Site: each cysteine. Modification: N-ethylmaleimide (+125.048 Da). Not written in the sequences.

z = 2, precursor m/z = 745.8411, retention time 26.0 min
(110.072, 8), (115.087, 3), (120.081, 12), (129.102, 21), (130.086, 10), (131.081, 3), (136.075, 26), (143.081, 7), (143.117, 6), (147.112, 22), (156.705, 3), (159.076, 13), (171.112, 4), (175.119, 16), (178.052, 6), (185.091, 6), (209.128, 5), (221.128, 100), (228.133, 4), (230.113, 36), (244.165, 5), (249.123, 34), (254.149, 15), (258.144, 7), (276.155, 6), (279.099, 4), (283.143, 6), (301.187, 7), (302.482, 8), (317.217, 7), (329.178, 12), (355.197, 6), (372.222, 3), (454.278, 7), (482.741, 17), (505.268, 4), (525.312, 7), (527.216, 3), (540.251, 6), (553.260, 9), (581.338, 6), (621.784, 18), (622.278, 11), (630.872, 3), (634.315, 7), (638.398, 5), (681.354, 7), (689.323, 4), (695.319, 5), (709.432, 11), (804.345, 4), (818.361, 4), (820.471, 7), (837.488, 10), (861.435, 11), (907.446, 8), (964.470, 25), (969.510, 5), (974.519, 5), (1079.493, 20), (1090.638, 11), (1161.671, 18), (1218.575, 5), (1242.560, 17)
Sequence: TFYDGPEKNYEK [very strong]
Chemical formula: C68H95N15O23
Intensity explained: 54%
Bond coverage: 9 of 11
Peak identities:
- a2, 221.13
- b2, 249.12
- Y immonium, 136.08
- y8, 964.47
- y1, 147.11
- y1-18, 129.10
- y9, 1079.49
- y10(2+), 621.78
- y10, 1242.56
- y8(2+), 482.74
- F immonium, 120.08
- y1-17, 130.09
- y4, 553.26
- y7, 907.45
- y5, 681.35
- y2-18, 258.14
- y2, 276.16
- internal PEK, 355.20
- y9(2+), 540.25
- y11(2+), 695.32
- internal YD, 279.10
- b4, 527.22

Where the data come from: The sample derives from Rattus norvegicus. Experimental condition: material: cardiac mitochondria; treatment: ex vivo ischemia-reperfusion; medium: hyperglycemic Krebs-Henseleit buffer. The proteins underwent trypsin digestion. For these measurements the instrument was Q Exactive HF.